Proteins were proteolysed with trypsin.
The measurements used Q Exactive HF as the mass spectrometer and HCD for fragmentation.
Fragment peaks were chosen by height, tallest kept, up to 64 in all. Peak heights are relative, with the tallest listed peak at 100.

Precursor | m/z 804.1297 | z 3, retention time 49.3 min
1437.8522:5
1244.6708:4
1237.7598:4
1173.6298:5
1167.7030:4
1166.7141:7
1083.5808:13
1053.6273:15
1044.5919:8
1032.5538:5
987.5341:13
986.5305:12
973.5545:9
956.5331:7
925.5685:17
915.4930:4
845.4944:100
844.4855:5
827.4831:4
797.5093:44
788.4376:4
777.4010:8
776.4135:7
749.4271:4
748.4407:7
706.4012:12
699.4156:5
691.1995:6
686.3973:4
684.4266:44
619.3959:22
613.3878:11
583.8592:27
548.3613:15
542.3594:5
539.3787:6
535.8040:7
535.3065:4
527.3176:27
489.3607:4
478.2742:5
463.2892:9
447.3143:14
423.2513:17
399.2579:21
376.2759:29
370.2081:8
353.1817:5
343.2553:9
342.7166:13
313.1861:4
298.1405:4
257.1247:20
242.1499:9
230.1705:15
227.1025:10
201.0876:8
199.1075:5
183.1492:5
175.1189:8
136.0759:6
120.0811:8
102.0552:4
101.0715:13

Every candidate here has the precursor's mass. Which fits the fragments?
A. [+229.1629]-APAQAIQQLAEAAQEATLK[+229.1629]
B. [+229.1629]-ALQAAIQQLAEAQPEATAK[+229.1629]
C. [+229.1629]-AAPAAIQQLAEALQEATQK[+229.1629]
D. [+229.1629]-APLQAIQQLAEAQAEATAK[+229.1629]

B fits best.

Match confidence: 0.99
Peaks accounted for: 845.4944: y6 | 797.5093: b6 | 684.4266: b5 | 376.2759: y1 | 619.3959: y4 | 257.1247: int QQ | 925.5685: b7 | 423.2513: y6 2+ | 230.1705: intact tag | 548.3613: y3 | 1053.6273: b8 | 447.3143: y2 | 101.0715: imm Q | 613.3878: b4 | 227.1025: int PE | 973.5545: y7 | 242.1499: int LQ | 201.0876: int AE | 1044.5919: y8 | 370.2081: int IQQ | 956.5331: y7-NH3 | 1166.7141: b9 | 748.4407: y5 | 1173.6298: y9 | 199.1075: int PE-CO | 478.2742: y7-H2O 2+ | 1244.6708: y10 | 298.1405: int PEA | 1237.7598: b10 | 102.0552: imm E | 827.4831: y6-H2O | 313.1861: int LQA